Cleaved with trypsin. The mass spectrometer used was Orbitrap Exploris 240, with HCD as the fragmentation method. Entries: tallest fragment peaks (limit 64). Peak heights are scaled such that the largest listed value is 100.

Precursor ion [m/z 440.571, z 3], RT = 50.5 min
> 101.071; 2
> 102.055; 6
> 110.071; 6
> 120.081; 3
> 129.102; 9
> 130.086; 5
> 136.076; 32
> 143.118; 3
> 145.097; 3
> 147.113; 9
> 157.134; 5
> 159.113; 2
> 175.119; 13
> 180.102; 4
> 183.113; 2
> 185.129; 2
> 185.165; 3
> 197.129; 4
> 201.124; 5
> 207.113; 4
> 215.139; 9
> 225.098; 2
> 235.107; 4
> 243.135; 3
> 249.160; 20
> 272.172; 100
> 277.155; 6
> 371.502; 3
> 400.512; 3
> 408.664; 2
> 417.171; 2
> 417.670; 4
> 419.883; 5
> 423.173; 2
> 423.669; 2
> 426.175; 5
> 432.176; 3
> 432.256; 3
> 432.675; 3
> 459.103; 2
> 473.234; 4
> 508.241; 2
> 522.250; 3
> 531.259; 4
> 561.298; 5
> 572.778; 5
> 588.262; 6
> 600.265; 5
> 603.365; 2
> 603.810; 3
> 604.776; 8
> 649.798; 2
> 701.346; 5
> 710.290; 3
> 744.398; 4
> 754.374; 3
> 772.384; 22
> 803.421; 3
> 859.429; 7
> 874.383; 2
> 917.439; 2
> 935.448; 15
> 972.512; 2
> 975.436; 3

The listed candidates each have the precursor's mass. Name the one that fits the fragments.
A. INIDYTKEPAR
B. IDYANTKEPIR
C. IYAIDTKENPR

The answer is C, IYAIDTKENPR.

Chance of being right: 0.99
Peaks accounted for: {"175.119": "y1 +R", "272.172": "y2 +P", "744.398": "y6", "859.429": "y7 +D", "972.512": "y8 +I", "603.810": "y10(2+) +YA", "277.155": "b2 +IY", "249.160": "a2", "157.134": "internal AI-CO", "185.129": "internal AI", "207.113": "internal YA-CO", "235.107": "internal YA", "473.234": "internal TKEN", "102.055": "immonium E", "136.076": "immonium Y"}